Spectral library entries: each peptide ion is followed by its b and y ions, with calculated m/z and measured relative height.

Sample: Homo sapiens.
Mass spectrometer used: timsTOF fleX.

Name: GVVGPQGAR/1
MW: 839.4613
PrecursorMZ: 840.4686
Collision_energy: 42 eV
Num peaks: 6
313.1870 60 b4
538.2984 61 b6
585.3104 87 y6
595.3198 100 b7
666.3569 31 b8
684.3787 71 y7

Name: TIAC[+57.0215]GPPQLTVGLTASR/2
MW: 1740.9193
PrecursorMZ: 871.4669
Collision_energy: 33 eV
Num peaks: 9
446.2068 51 b4
600.2810 19 b6
604.3413 100 y6
703.4097 21 y7
804.4574 45 y8
938.4764 58 b9
1138.5925 48 b11
1239.7056 28 y12
1296.7271 32 y13

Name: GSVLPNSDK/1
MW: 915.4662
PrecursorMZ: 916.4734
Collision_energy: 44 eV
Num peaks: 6
244.1292 53 b3
349.1718 54 y3
560.2675 100 y5
655.3409 28 b7
673.3515 45 y6
770.3679 26 b8

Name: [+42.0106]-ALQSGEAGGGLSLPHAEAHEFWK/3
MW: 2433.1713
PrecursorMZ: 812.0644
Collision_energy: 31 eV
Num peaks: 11
726.3569 35 y12++
744.8757 43 b16++
746.3621 53 y5
809.3970 72 b17++
811.4097 100 y14++
813.3737 44 b9
868.4312 39 y16++
968.4710 6 y18++
996.9818 59 y19++
1040.4978 58 y20++
1104.5271 55 y21++

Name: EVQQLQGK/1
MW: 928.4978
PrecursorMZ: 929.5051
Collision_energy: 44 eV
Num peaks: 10
332.1928 24 y3
357.1768 20 b3
445.2769 11 y4
485.2354 35 b4
573.3355 29 y5
598.3195 100 b5
701.3940 38 y6
726.3781 37 b6
783.3995 8 b7
800.4625 22 y7

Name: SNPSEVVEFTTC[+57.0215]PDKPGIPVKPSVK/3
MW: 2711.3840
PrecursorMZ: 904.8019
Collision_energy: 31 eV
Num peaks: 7
614.2780 93 b6
754.4822 35 y7
761.4265 42 y14++
1050.0640 100 y19++
1090.5051 33 b10
1149.7354 54 y11
1256.1619 76 y23++

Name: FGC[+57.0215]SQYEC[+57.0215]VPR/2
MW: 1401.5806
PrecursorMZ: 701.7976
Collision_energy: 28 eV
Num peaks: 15
272.1717 57 y2
365.1278 57 b3
371.2401 55 y3
452.1598 65 b4
531.2708 56 y4
580.2184 23 b5
660.3134 72 y5
743.2817 50 b6
823.3767 100 y6
872.3243 60 b7
951.4353 30 y7
1032.3550 21 b8
1038.4673 38 y8
1131.4233 60 b9
1255.5194 37 y10

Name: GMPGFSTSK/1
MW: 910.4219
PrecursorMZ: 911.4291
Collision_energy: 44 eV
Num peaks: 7
422.2245 33 y4
490.2119 23 b5
569.2930 48 y5
577.2439 67 b6
678.2916 37 b7
723.3672 100 y7
765.3236 25 b8